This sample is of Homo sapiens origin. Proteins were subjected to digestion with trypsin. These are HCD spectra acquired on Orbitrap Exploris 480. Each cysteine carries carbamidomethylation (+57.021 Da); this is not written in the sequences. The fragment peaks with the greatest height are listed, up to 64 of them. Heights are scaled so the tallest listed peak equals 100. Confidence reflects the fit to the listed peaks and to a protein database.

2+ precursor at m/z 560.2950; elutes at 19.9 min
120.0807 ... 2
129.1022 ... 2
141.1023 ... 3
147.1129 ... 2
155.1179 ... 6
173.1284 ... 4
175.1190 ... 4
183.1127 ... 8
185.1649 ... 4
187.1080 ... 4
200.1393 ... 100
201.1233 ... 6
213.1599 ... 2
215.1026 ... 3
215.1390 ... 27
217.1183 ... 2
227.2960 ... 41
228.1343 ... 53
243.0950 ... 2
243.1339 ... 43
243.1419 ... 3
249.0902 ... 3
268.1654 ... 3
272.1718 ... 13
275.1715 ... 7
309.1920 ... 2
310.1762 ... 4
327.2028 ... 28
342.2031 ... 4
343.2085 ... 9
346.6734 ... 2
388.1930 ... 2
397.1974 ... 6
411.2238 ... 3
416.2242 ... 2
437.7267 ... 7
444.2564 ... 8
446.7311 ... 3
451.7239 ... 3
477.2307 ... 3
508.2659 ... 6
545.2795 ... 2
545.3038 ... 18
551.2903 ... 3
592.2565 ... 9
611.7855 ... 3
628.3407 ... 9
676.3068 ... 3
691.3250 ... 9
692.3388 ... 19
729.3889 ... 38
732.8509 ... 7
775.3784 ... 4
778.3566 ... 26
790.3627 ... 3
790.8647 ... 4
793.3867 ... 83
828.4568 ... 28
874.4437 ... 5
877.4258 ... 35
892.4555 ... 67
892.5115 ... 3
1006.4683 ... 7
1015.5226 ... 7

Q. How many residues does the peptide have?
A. Peptide length = 10 residues.

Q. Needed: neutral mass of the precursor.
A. It comes to 1118.575 Da, via (m/z − 1.00728) × 2.

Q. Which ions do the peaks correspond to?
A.
ion	m/z
internal-VT-CO	173.1284
y1	175.1190
internal-VT-H2O	183.1127
internal-LV-CO	185.1649
a2	200.1393
internal-VT	201.1233
internal-LV	213.1599
b2	228.1343
internal-TM[Oxidation]	249.0902
y2	272.1718
b3-H2O	309.1920
b3-NH3	310.1762
b3	327.2028
y3	343.2085
y6++	346.6734
y7-H2O++	388.1930
y7++	397.1974
b4-NH3	411.2238
y8-H2O++	437.7267
y4	444.2564
y8++	446.7311
y5	545.3038
precursor-H2O++	551.2903
y6-CH4SO	628.3407
y6	692.3388
y7-CH4SO	729.3889
y7-H2O	775.3784
y7	793.3867
y8-CH4SO	828.4568
y8-H2O	874.4437
y8	892.4555

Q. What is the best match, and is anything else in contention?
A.
- NLVTM[Oxidation]TTAPR | almost certain, 99%
Another precursor seems to contribute: LEVSVDSDQK (2+), giving y1 147.1129, b2 243.1339, y2 275.1715, b3 342.2031, y4 477.2307, y5 592.2565, y6 691.3250, y7 778.3566, y8 877.4258, y9 1006.4683